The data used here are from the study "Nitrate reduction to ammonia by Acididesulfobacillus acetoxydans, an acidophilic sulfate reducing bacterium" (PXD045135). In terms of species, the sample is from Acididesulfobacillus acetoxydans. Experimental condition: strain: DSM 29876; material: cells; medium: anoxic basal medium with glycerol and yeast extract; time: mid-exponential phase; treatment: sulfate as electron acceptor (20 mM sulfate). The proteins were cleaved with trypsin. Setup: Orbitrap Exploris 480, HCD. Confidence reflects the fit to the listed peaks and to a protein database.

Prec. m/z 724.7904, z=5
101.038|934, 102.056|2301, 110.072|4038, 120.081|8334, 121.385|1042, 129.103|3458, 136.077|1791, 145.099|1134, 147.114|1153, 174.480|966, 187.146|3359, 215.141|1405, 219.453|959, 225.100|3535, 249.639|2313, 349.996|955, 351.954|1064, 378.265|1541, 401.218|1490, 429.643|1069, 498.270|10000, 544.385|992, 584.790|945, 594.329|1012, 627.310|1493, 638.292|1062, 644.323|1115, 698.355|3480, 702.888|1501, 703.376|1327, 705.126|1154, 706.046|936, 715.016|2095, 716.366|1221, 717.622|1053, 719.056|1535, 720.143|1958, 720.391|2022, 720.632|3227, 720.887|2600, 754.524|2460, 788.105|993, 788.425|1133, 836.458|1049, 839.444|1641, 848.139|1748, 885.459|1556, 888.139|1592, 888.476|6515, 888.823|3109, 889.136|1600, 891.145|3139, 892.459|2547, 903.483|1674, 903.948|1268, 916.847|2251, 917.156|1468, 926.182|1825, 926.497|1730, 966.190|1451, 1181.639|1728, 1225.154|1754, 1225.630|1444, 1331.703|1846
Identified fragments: 401.218 y3, 498.270 y4, 249.639 y4++, 627.310 y5, 698.355 y6, 903.483 y15++, 215.141 b2, 1331.703 b23++, 888.139 b23+++, 720.887 b13-NH3++, 187.146 a2, 102.056 imm. E, 120.081 imm. F, 136.077 imm. Y
Leading candidate: TLGDFQRLPLTSKEDLRLNYPFGLFAEPPER - 60% or something unlisted - 40%